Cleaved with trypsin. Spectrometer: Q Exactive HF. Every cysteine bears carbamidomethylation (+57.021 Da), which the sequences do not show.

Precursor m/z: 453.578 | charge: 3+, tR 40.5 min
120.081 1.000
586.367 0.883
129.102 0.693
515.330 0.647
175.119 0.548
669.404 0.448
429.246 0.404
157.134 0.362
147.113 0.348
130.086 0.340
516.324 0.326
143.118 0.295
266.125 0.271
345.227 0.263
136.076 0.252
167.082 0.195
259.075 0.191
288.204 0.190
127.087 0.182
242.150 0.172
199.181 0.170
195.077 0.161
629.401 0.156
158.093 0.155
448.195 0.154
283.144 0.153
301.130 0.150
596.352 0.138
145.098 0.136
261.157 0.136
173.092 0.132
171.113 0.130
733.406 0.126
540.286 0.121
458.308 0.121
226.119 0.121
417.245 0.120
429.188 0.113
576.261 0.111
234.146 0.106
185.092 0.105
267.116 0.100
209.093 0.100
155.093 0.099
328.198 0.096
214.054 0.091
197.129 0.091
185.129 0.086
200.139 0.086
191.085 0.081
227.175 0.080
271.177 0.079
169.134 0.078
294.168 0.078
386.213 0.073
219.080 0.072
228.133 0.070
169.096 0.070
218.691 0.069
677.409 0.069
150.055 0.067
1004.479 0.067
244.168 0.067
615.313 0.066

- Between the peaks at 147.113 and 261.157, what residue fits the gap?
  Gap 114.044: asparagine (N), residue mass 114.043.

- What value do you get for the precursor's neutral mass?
  In daltons, 1357.712, from (m/z − 1.00728) × 3.

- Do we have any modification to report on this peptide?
  No, nothing to report.

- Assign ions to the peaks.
  m/z 147.113: y(1) +K
m/z 261.157: y(2) +N
m/z 429.246: y(4) +PA
m/z 185.129: b(2) +LA
m/z 242.150: b(3) +G
m/z 129.102: y(1)-H2O
m/z 130.086: y(1)-NH3
m/z 157.134: a(2)
m/z 429.188: int(YHQ)
m/z 448.195: int(FYH)
m/z 576.261: int(FYHQ)
m/z 120.081: imm F
m/z 136.076: imm Y

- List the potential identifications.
  LAGIFYHQPANK (99%)
Likely also present: ATM(ox)AGLGLR/2 at m/z 453.25, with b(2) 173.092, y(1) 175.119, y(2) 288.204, y(3) 345.227, y(4) 458.308, y(5) 515.330, y(6) 586.367, y(7) 733.406